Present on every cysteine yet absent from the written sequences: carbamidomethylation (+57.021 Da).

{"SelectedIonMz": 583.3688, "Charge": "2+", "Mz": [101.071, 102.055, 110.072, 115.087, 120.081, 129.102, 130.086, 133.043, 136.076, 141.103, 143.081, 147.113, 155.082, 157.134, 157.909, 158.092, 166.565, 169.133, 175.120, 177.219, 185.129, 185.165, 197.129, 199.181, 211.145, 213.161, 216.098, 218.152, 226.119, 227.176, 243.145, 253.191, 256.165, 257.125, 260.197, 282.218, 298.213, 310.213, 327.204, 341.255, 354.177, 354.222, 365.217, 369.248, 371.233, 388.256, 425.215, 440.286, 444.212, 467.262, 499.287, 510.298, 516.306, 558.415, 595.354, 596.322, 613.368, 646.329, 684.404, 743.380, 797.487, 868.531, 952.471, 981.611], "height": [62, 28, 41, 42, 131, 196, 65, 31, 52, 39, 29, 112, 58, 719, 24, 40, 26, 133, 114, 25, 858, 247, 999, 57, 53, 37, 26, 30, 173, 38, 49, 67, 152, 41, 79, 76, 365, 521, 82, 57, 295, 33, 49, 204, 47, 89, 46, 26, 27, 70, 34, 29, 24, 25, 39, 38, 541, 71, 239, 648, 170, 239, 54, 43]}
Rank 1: ALIALAPQQLK
Confidence in the match: almost certain, 99%
Modified residues: none; Molecular formula: C54H96N14O14; Theoretical neutral mass: 1164.7230 Da; Error: +0.0 ppm; Backbone bonds with an ion: 8 of 10; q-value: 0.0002; Source protein: Acyl carrier protein phosphodiesterase (H16_A2290, Q0K9D5); Organism: Cupriavidus necator; Order taken from the database: A1-L2, P7-Q8
Marked peaks: 101.071 is Q immonium | 129.102 is y1-18 | 130.086 is y1-17 | 147.113 is y1 | 157.134 is a2 | 185.129 is b2 | 199.181 is internal-LI-28 | 226.119 is internal-PQ | 227.176 is internal-LI | 256.165 is internal-ALA | 257.125 is internal-QQ | 260.197 is y2 | 298.213 is b3 | 341.255 is a4 | 354.177 is internal-PQQ | 369.248 is b4 | 371.233 is y3-17 | 388.256 is y3 | 425.215 is internal-APQQ | 467.262 is internal-PQQL | 499.287 is y4-17 | 613.368 is y5 | 684.404 is y6 | 797.487 is y7 | 868.531 is y8 | 981.611 is y9

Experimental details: Sample source (organism): Cupriavidus necator H16. Sample conditions: strain: Re2058/pCB113 (derived from H16); material: promoter pull-down eluate from crude protein extract; medium: mineral salts medium with canola oil and urea; treatment: promoter DNA pull-down. Protease for the digest: trypsin. The instrument was Q Exactive HF. Processing: isotope clusters collapsed and converted to charge 1; other peaks left as measured.